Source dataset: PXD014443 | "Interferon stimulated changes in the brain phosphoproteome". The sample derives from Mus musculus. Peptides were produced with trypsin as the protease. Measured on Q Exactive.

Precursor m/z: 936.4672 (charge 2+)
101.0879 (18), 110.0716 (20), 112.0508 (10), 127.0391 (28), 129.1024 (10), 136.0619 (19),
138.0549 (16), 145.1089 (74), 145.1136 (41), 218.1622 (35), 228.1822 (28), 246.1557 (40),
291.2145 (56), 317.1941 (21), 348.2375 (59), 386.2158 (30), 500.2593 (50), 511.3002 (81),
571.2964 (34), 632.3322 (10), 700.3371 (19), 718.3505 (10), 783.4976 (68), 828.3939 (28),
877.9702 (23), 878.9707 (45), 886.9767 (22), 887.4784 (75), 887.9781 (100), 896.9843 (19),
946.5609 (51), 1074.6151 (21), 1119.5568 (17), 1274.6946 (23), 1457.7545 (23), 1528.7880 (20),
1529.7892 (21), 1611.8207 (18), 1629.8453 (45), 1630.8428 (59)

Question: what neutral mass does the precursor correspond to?
From (m/z − 1.00728) × 2 we get 1870.920 Da.

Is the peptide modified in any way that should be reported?
Yes; an iTRAQ 4-plex tag on the N-terminus, phosphorylation on S3, an iTRAQ 4-plex tag on K9 and an iTRAQ 4-plex tag on K12.

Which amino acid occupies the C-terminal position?
Residue: lysine (K).

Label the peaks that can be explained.
291.2145 = y1 +K[+144.1021], 348.2375 = y2 +G, 511.3002 = y3 +Y, 783.4976 = y4 +K[+144.1021], 946.5609 = y5 +Y, 1074.6151 = y6 +Q, 1274.6946 = y8 +AE, 246.1557 = b1 +[+144.1021]-T, 317.1941 = b2 +A, 1457.7545 = y10-98, 1528.7880 = y11-98, 386.2158 = b3-98, 500.2593 = b4-98, 571.2964 = b5-98, 700.3371 = b6-98, 828.3939 = b7-98, 632.3322 = b9-98(2+), 218.1622 = a1, 887.4784 = prec-98(2+), 145.1089 = tag ion, 887.9781 = prec-98(2+) iso1, 1529.7892 = y11-98 iso1

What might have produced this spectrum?
[+144.1021]-TAS[+79.9663]NAEQYK[+144.1021]YGK[+144.1021] (99%)

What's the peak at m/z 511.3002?
The peak at m/z 511.3002 is assigned to y3, which represents the last 3 residues (YGK), charge 1+.

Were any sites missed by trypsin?
n = 1; after K9.

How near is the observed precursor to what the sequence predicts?
The error is +0.4 ppm, given a calculated m/z of 936.4669.